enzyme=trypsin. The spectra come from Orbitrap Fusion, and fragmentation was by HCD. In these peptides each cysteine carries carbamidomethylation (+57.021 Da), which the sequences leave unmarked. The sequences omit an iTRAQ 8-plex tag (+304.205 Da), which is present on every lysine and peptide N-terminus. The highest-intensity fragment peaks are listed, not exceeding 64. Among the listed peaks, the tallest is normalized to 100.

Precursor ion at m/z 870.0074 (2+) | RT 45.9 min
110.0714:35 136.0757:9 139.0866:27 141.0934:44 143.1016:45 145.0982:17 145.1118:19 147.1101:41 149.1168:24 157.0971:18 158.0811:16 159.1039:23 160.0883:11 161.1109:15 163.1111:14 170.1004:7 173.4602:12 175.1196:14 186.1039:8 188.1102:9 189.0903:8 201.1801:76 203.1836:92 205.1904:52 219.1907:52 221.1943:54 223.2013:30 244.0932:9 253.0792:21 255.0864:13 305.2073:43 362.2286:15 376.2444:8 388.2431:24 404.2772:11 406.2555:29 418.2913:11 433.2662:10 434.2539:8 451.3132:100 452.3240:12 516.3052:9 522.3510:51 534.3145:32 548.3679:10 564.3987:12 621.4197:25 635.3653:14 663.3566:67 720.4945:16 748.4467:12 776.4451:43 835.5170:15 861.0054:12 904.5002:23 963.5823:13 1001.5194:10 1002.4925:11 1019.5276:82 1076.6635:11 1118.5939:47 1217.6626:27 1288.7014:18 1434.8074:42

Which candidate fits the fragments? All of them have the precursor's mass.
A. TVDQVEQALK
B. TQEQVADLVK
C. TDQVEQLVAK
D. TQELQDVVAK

Candidate D: TQELQDVVAK. The b and y ion matches total 4 for A, 6 for B, 7 for C and 16 for D.

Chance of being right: 0.99
Fragment annotation:
406.2555 → b1+
451.3132 → y1+
516.3052 → b2-H2O+
522.3510 → y2+
534.3145 → b2+
621.4197 → y3+
635.3653 → a3+
663.3566 → b3+
720.4945 → y4+
748.4467 → a4+
776.4451 → b4+
835.5170 → y5+
861.0054 → p-H2O++
904.5002 → b5+
963.5823 → y6+
1001.5194 → b6-H2O+
1002.4925 → b6-NH3+
1019.5276 → b6+
1076.6635 → y7+
1118.5939 → b7+
1217.6626 → b8+
1288.7014 → b9+